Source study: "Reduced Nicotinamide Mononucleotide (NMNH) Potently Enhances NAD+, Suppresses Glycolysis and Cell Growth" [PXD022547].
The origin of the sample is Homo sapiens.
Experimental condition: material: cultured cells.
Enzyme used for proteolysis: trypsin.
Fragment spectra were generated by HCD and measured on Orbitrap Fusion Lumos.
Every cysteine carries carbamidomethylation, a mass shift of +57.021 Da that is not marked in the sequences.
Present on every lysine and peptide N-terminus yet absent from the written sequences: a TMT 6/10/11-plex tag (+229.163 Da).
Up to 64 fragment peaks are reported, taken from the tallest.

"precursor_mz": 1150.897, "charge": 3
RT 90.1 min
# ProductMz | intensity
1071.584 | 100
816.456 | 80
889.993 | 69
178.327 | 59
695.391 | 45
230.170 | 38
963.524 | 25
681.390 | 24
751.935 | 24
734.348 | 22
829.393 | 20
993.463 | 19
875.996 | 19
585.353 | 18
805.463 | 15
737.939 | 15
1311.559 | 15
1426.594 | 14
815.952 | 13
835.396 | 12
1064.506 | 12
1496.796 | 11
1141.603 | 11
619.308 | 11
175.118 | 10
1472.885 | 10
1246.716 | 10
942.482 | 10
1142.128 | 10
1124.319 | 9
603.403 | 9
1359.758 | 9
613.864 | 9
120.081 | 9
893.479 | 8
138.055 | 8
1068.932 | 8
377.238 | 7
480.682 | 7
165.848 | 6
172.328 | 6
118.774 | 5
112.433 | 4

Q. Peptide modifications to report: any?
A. Nope.

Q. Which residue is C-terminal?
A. Arginine, symbol R.

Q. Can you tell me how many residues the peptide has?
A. Residues: 26.

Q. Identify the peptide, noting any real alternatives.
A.
1) LEKPNEGYLEFFVDCSASATPEFEGR [0.99]

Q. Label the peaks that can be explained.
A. 120.081 -> imm(F), 175.118 -> y1, 230.170 -> intact tag, 585.353 -> b6^2, 613.864 -> b7^2, 695.391 -> b8^2, 734.348 -> y6, 751.935 -> b9^2, 816.456 -> b10^2, 835.396 -> y7, 889.993 -> b11^2, 963.524 -> b12^2, 993.463 -> y9, 1064.506 -> y10, 1311.559 -> y12, 1426.594 -> y13

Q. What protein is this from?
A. Exosome complex component RRP42 (EXOSC7, Q15024), residues 71 to 96.

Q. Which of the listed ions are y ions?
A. y1, y6, y7, y9, y10, y12 and y13.

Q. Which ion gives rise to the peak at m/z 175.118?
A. Identity of m/z 175.118: y1 - the last residue (R), charge 1+.

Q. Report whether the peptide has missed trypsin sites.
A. There are none.